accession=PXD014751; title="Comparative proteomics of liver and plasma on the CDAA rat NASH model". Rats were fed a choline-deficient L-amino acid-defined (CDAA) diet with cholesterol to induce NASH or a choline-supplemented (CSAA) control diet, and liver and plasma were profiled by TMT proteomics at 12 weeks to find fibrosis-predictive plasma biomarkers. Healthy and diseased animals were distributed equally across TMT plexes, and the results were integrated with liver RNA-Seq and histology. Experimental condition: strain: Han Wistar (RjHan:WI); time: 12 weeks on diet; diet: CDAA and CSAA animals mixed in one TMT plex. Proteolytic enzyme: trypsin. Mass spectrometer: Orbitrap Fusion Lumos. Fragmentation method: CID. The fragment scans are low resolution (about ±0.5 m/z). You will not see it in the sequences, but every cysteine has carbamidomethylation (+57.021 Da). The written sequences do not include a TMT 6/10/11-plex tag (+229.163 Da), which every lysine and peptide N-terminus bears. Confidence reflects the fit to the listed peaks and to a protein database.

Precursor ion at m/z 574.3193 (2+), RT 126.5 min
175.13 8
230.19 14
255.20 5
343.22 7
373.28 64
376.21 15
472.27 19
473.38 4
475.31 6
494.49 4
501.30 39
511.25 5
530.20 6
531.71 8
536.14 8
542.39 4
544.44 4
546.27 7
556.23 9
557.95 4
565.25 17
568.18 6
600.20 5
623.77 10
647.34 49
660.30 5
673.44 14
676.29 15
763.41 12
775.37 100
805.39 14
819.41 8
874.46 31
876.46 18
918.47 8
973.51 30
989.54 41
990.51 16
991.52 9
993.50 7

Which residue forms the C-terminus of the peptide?
Arginine, i.e. R.

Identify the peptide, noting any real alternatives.
  LEGMDVVR - 0.99

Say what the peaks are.
ion	m/z
y1	175.13
y3	373.28
y6	676.29
y7	805.39
b1	343.22
b2	472.27
b4	660.30
b5	775.37
b6	874.46
b7	973.51
b3-H2O	511.25
a3	501.30
prec-H2O(2+)	565.25
b2 isotope	473.38

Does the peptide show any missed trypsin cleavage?
The peptide contains none.

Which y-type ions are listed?
y1, y3, y6 and y7.

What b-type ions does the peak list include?
b1, b2, b4, b5, b6 and b7.